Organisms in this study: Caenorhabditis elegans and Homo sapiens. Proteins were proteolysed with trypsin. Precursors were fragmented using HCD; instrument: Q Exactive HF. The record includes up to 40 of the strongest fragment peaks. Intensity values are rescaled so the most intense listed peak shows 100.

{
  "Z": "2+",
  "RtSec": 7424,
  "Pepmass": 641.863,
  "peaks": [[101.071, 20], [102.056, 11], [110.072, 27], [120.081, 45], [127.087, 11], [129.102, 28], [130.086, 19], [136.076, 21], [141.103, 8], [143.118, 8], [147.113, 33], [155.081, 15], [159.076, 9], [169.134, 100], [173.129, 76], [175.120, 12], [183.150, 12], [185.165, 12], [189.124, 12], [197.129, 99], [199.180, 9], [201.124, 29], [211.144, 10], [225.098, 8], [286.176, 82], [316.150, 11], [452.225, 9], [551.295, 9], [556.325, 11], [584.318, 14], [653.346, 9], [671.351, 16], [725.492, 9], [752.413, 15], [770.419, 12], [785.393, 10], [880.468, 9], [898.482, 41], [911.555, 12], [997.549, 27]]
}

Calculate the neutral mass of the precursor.
A neutral mass of 1281.711 Da follows from (m/z − 1.00728) × 2.

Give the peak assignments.
- 189.124: y2+ +VA
- 286.176: y3+ +P
- 201.124: b2+ +IS
- 584.318: b5+ +FVH
- 671.351: b6+ +S
- 770.419: b7+ +V
- 898.482: b8+ +Q
- 997.549: b9+ +V
- 653.346: b6-H2O+
- 752.413: b7-H2O+
- 880.468: b8-H2O+
- 173.129: a2+
- 556.325: a5+
- 169.134: internal-VP-CO
- 197.129: internal-VP
- 225.098: internal-HS
- 452.225: internal-HSVQ
- 101.071: immonium Q
- 110.072: immonium H
- 120.081: immonium F

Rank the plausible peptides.
ISFVHSVQVPVA, 99%